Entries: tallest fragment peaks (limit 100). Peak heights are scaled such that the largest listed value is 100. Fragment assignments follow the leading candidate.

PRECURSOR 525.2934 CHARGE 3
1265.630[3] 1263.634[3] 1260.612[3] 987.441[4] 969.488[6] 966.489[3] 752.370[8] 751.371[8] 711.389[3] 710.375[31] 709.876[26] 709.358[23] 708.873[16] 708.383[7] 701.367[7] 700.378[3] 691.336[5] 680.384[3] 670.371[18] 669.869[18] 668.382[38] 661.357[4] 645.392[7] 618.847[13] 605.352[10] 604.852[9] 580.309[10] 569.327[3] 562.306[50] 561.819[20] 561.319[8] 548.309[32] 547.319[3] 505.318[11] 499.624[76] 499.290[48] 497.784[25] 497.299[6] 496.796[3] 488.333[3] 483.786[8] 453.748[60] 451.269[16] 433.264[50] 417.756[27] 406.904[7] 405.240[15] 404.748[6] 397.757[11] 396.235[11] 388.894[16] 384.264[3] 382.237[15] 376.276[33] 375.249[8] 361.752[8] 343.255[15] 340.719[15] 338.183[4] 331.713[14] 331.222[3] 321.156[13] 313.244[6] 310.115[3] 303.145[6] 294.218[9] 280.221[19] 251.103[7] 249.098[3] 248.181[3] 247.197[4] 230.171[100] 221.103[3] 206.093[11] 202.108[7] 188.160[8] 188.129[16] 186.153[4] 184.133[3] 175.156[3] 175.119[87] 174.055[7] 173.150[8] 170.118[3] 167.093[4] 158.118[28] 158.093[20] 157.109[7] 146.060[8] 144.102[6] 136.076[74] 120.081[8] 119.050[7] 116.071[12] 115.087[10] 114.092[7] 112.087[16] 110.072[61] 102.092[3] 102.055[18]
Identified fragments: y1 at 175.119; y2 at 338.183; y3 at 451.269; y4 at 580.309; y5 at 709.358; y7 at 987.441; b1^2 at 294.218; b3^2 at 433.264; b4^2 at 497.784; b5^2 at 562.306; b6^2 at 618.847; b7^2 at 700.378; y1-H2O at 157.109; y1-NH3 at 158.093; y2-NH3 at 321.156; y5-H2O at 691.336; imm E at 102.055; imm R-NH3 at 112.087; imm Y at 136.076; cleaved tag at 230.171
Call: (+229.16)-K(+229.16)YDQ(+0.98)ELYR
Match confidence: 0.99
Formula: C66[13C]8H114N14[15N]2O21 | Calculated mass: 1572.8554 Da | Bonds covered: 6 of 7 | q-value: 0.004 | Species: Mus musculus | Observed mass: 1572.858 Da | Residues the ladder does not order: Y2-D3

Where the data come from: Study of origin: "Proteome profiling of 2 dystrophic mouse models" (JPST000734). The origin of the sample is Mus musculus. Sample details: strain: C57BL/6 background; material: tibialis anterior muscle; health: mixed: healthy and Duchenne muscular dystrophy models; time: 16 weeks of age; multiplexed genotypes: wild type, mdx, mdx52 (3 mice each); fraction: IEF fraction 64. Digested with trypsin. Fragment spectra were generated by HCD and measured on Q Exactive.